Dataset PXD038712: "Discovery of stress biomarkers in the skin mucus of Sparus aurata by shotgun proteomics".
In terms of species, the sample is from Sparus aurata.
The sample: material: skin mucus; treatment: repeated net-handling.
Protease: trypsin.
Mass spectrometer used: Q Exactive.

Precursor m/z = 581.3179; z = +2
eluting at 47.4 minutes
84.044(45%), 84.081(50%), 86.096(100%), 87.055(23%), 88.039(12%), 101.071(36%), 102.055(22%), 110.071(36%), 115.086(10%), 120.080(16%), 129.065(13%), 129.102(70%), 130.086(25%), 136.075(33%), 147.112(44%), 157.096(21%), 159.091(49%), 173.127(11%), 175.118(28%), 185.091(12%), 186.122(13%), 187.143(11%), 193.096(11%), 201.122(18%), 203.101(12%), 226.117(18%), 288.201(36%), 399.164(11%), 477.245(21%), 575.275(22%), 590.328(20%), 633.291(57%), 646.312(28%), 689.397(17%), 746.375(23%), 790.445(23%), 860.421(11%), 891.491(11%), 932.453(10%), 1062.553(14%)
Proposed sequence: VGNTTVIC(cam)GIK
How sure: 99%
Mods: carbamidomethylation on C8
Elemental formula: C49H88N14O16S
Theoretical neutral mass: 1160.6223 Da
Matched intensity: 42%
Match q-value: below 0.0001
Protein match: Ribosomal RNA-processing protein 43 (EXOSC8, A0A671WR26)
Species: Sparus aurata
Stretches of unproven order: C8-I10
Peaks accounted for: 86.096 [immonium L/I]; 129.102 [a2]; 84.081 [immonium K-17]; 147.112 [y1]; 130.086 [y1-17]; 87.055 [immonium N]; 790.445 [y7]; 157.096 [b2]; 477.245 [y4]; 590.328 [y5]; 689.397 [y6]; 1062.553 [y10]; 891.491 [y8]